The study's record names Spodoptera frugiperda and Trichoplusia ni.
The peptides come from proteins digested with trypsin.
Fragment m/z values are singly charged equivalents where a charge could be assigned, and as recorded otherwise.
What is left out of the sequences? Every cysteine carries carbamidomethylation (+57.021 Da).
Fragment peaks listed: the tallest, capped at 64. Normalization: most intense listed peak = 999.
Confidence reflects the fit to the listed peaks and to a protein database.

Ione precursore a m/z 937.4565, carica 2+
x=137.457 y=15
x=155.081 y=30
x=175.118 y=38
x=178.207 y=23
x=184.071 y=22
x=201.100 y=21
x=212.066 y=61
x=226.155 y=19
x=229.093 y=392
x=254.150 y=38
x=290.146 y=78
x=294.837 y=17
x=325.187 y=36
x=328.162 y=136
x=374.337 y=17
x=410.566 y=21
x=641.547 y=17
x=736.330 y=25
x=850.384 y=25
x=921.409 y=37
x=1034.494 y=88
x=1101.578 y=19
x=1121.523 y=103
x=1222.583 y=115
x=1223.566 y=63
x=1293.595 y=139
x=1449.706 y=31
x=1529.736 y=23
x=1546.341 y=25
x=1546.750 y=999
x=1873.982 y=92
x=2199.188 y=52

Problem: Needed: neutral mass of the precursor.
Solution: Neutral mass: 1872.898 Da; formula: (m/z − 1.00728) × 2.

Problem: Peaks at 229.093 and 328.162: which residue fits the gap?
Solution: The interval measures 99.069 and matches valine (V), residue mass 99.068.

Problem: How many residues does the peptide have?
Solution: It contains 18 residues.

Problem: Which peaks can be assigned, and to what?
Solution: [(1546.750, "y15"), (229.093, "b2"), (1293.595, "y12"), (328.162, "b3"), (1222.583, "y11"), (1121.523, "y10"), (1034.494, "y9"), (290.146, "y2"), (212.066, "b2-17"), (175.118, "y1"), (254.150, "int. VPG"), (921.409, "y8"), (325.187, "int. PGVA"), (1449.706, "y14"), (155.081, "int. PG"), (850.384, "y7"), (736.330, "y6"), (1529.736, "y15-17"), (201.100, "a2")]

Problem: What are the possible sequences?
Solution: NNVPGVATSLANMSLDDR 0.99

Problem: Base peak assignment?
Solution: What appears at m/z 1546.750 is y15, namely the last 15 residues (PGVATSLANMSLDDR), charge 1+.

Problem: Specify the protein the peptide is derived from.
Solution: non-specific protein-tyrosine kinase (LOC113491680, A0A7E5V8F1, Trichoplusia ni), residues 715 to 732.